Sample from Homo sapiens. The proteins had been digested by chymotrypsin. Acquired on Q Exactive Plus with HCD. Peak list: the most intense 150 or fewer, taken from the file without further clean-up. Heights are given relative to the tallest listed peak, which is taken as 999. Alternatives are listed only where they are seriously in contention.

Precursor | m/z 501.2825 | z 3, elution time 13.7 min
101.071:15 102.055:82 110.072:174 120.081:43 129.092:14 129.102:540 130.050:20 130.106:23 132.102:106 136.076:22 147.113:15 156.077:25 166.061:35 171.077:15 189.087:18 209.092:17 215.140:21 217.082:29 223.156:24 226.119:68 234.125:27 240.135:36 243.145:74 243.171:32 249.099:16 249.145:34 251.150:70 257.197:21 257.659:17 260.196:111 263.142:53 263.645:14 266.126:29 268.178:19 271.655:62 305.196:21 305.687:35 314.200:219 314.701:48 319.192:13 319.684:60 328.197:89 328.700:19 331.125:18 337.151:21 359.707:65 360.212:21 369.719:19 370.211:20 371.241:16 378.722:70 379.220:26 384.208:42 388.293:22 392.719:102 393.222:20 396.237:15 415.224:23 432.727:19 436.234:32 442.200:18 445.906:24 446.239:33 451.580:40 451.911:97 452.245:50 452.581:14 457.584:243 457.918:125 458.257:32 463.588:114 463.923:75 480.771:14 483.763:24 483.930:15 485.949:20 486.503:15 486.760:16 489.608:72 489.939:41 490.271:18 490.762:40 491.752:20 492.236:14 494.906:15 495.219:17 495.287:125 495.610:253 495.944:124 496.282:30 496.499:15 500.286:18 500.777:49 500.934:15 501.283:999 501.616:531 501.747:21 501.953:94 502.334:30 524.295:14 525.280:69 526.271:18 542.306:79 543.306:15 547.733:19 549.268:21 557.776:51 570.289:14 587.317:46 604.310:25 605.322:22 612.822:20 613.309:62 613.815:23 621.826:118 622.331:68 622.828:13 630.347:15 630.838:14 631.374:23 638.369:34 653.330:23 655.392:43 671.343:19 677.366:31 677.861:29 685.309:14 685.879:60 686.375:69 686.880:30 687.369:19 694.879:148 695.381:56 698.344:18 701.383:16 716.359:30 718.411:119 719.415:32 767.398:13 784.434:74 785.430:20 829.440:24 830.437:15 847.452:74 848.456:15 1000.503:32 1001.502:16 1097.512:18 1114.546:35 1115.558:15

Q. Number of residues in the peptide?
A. Its length is 12 residues.

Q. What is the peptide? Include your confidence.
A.
  KRQELESENKKL: 99%

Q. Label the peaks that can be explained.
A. 501.28 p³⁺; 501.62 p³⁺ iso1; 495.61 p-NH3³⁺; 495.94 p-NH3³⁺ iso1; 718.41 y6; 621.83 b10²⁺; 260.20 y2; 132.10 y1; 392.72 b6²⁺; 501.95 p³⁺ iso2; 328.20 b5²⁺; 102.06 Imm-E; 542.31 b4; 243.15 internal-NK; 784.43 b6; 847.45 y7; 525.28 b4-NH3; 686.38 b11²⁺ iso1; 622.33 b10²⁺ iso1; 359.71 y6²⁺; 271.66 b4²⁺; 613.31 b10-NH3²⁺; 685.88 b11²⁺; 319.68 b5-NH3²⁺; 263.14 b4-NH3²⁺; 557.78 b9²⁺; 655.39 b5; 384.21 b6-NH3²⁺; 1114.55 b9; 638.37 b5-NH3; 436.23 b7²⁺; 1000.50 b8; 719.42 y6 iso1; 243.17 y2-NH3; 677.37 b11-NH3²⁺; 496.28 p-NH3³⁺ iso2; 686.88 b11²⁺ iso2; 217.08 internal-ES; 829.44 y7-H2O; 613.82 b10-NH3²⁺ iso1; 631.37 y5; 415.22 y7-H2O²⁺; 388.29 y3; 257.20 internal-KK; 549.27 b9-NH3²⁺; 360.21 y6²⁺ iso1; 393.22 b6²⁺ iso1; 612.82 b10-H2O²⁺; 491.75 b8-H2O²⁺; 687.37 y11²⁺; 328.70 b5²⁺ iso1; 268.18 b2-NH3; 500.29 internal-ENKK; 331.13 internal-SEN; 1097.51 b9-NH3; 189.09 internal-ES-CO; 701.38 y6-NH3; 371.24 internal-NKK; 1001.50 b8 iso1; 830.44 y7-H2O iso1; 848.46 y7 iso1; 1115.56 b9 iso1; 396.24 b3-NH3; 543.31 b4 iso1; 101.07 Imm-Q; 492.24 b8-NH3²⁺; 480.77 y8²⁺; 263.65 b4-NH3²⁺ iso1; 524.30 b4-H2O; 767.40 b6-NH3; 622.83 b10²⁺ iso2; 319.19 b5-H2O²⁺

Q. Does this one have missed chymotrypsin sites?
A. 1 missed: after L5.

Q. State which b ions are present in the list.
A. b4, b5, b6, b7, b8, b9, b10 and b11.

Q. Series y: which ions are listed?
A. y1, y2, y3, y5, y6, y7, y8 and y11.

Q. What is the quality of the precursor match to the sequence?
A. The deviation from the calculated m/z of 501.2826 is -0.2 ppm.